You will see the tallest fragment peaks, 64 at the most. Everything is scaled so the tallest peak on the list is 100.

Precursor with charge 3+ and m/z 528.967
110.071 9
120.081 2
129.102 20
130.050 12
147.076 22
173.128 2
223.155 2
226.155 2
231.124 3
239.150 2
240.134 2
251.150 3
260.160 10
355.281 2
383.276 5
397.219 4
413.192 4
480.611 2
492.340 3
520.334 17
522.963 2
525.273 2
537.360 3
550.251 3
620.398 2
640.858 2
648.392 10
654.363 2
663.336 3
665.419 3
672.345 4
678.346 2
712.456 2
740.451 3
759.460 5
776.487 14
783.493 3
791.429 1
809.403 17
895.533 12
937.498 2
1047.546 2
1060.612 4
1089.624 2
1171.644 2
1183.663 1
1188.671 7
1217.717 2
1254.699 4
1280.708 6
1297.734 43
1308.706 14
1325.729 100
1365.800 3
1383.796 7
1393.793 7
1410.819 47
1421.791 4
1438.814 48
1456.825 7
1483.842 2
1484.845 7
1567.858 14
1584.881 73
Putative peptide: RLIHQKHFQHIQ (confidence 0.99)
Modifications: none
Formula: C72H113N25O16
Calculated monoisotopic mass: 1583.8797 Da
Explained intensity: 81%
Bond coverage: 9 of 11
Fragment annotation: 1325.729 (b_10), 1584.881 (precursor), 1438.814 (b_11), 1410.819 (a_11), 1297.734 (a_10), 147.076 (y_1), 520.334 (b_4), 809.403 (y_6), 776.487 (b_6), 1308.706 (b_10-NH3), 895.533 (b_7-H2O), 130.050 (y_1-NH3), 260.160 (y_2), 648.392 (b_5), 110.071 (H immonium), 1188.671 (b_9), 759.460 (b_6-NH3), 383.276 (b_3), 397.219 (y_3), 672.345 (y_5), 1060.612 (b_8), 413.192 (int. HFQ), 1421.791 (b_11-NH3), 492.340 (a_4), 251.150 (int. IH), 550.251 (int. HFQH), 620.398 (a_5), 223.155 (int. IH-CO), 1171.644 (b_9-NH3), 937.498 (y_7), 522.963 (precursor-H2O 3+), 525.273 (y_4), 120.081 (F immonium), 654.363 (b_10-H2O 2+), 355.281 (a_3)

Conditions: Organisms in this study: Homo sapiens and Human immunodeficiency virus 1. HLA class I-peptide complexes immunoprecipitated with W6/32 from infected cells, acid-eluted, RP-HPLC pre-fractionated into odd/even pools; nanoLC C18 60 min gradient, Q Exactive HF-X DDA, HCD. Sample conditions: strain: CD4.221-C*12:02; material: B lymphoblastoid cells; treatment: HIV-1 NL4-3 infection; genotype: virus wild type; time: 3 days post infection; extract: HLA class I peptides (W6/32 immunoprecipitation); fraction: odd fraction pool. The analysis was done without digesting the sample with a protease.